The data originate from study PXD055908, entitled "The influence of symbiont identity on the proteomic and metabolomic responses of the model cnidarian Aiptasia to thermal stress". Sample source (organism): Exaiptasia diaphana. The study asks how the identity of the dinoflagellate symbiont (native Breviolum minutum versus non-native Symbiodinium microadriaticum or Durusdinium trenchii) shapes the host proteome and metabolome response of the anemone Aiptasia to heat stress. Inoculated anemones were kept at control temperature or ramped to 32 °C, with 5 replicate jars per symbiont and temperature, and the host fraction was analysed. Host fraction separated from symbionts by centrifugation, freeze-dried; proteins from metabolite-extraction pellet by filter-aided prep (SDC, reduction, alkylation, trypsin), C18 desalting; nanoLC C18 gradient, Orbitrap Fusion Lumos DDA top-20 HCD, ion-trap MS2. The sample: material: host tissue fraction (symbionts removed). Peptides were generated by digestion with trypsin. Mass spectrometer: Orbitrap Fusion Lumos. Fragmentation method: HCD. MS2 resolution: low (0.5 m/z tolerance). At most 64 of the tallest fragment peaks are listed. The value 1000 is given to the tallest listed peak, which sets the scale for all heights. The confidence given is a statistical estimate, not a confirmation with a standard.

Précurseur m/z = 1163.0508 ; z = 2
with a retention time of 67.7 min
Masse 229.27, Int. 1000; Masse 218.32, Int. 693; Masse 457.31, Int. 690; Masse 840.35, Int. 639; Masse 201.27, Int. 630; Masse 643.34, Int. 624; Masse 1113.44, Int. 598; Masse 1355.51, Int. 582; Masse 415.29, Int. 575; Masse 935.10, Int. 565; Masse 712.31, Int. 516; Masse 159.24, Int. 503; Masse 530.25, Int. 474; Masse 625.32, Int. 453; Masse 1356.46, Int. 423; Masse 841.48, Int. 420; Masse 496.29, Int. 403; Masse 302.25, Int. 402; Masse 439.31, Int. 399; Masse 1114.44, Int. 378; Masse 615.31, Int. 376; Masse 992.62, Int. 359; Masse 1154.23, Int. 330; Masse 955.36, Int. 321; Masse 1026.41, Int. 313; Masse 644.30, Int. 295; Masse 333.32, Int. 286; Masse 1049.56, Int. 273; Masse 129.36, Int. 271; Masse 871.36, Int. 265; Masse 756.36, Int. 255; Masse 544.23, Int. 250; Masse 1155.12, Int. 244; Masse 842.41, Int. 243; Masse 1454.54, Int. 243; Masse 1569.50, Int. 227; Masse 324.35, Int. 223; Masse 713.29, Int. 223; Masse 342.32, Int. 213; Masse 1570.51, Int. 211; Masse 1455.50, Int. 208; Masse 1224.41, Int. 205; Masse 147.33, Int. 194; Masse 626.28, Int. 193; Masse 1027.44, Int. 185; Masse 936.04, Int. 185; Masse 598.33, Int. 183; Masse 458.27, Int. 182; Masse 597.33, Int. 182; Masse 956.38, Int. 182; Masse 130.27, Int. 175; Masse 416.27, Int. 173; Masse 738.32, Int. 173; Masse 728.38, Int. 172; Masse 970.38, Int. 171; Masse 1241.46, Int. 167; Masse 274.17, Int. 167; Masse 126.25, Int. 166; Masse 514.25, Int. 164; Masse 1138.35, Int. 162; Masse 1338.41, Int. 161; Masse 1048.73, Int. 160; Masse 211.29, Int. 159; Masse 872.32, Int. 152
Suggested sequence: EVIDWLDVNQSADKSEYDAK (prob. 99%)
PTMs: none
Share of listed intensity explained: 77%
Bonds covered: 18 of 19
From protein: Heat shock protein 70 (A0A913Y9W6)
Protein positions: 576-595
Organism: Exaiptasia diaphana
Assignments: 147.33 is y1 | 218.32 is y2 | 333.32 is y3 | 496.29 is y4 | 625.32 is y5 | 712.31 is y6 | 840.35 is y7 | 955.36 is y8 | 1026.41 is y9 | 1113.44 is y10 | 1241.46 is y11 | 1355.51 is y12 | 1454.54 is y13 | 1569.50 is y14 | 935.10 is y16(2+) | 992.62 is y17(2+) | 229.27 is b2 | 342.32 is b3 | 457.31 is b4 | 643.34 is b5 | 756.36 is b6 | 871.36 is b7 | 970.38 is b8 | 211.29 is b2-H2O | 324.35 is b3-H2O | 439.31 is b4-H2O | 738.32 is b6-H2O | 201.27 is a2 | 615.31 is a5 | 728.38 is a6 | 1154.23 is precursor-H2O(2+) | 159.24 is imm(W) | 458.27 is b4 M+1 | 626.28 is y5 M+1 | 644.30 is b5 M+1 | 713.29 is y6 M+1 | 841.48 is y7 M+1 | 872.32 is b7 M+1 | 956.38 is y8 M+1 | 1027.44 is y9 M+1 | 1114.44 is y10 M+1 | 1356.46 is y12 M+1 | 1455.50 is y13 M+1 | 1570.51 is y14 M+1